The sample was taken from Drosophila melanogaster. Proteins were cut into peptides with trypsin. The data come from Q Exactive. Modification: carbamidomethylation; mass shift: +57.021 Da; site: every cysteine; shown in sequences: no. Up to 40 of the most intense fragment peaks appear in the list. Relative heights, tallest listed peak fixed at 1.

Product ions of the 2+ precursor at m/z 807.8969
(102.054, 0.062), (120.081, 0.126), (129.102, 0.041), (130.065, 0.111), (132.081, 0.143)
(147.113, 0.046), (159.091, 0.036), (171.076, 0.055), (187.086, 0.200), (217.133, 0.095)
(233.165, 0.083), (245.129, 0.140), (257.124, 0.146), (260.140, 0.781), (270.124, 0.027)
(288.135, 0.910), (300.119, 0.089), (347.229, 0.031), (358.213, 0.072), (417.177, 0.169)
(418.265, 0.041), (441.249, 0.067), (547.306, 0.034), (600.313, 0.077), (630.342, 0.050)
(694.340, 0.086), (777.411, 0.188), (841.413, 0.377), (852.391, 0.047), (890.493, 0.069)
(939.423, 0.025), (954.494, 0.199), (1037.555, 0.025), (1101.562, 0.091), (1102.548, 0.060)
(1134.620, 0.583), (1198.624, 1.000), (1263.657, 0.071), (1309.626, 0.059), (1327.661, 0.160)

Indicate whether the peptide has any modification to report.
Yes, modified as follows: oxidation on M8.

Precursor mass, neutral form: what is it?
Evaluating 2 × (m/z − 1.00728) gives 1613.779 Da.

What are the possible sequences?
TWEPFIFM[+15.9949]EASLK, probability 99%

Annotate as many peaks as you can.
mz,ion
102.054,Imm-E
120.081,Imm-F
129.102,y1-H2O
147.113,y1
159.091,Imm-W
217.133,internal-PF-CO
245.129,internal-PF
260.140,a2
270.124,b2-H2O
288.135,b2
347.229,y3
358.213,internal-PFI
417.177,b3
418.265,y4
547.306,y5
630.342,y6-CH4SO
694.340,y6
777.411,y7-CH4SO
841.413,y7
890.493,y8-CH4SO
954.494,y8
1101.562,y9
1134.620,y10-CH4SO
1198.624,y10
1263.657,y11-CH4SO
1327.661,y11

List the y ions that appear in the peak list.
y1, y3, y4, y5, y6, y7, y8, y9, y10 and y11.